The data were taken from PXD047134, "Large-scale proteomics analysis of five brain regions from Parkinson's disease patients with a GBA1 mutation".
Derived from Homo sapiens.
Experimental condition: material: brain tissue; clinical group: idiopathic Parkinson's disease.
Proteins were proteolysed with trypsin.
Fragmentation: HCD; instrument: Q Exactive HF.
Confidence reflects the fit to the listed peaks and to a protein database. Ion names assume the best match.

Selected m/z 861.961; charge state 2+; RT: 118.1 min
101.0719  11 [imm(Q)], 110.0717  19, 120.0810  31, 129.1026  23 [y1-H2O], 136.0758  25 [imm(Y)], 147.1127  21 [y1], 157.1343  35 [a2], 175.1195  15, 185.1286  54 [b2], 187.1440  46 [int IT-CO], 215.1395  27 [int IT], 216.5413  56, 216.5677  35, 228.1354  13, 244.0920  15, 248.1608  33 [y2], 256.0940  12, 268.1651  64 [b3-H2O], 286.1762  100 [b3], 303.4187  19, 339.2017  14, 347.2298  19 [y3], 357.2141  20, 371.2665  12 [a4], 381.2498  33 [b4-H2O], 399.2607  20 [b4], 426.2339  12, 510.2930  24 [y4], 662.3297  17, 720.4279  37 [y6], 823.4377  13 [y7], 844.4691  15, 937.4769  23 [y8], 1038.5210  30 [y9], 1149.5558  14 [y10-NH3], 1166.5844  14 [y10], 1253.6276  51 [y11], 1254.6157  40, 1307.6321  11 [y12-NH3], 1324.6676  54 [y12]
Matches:
1. AITIASQTNCPLYVTK: 99%
Backbone bonds with an ion: 13 of 15
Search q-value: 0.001
Source protein: Dihydropyrimidinase-related protein 3 (DPYSL3, Q14195)
Observed mass: 1721.907 Da
Order taken from the database: A1-I2, P11-L12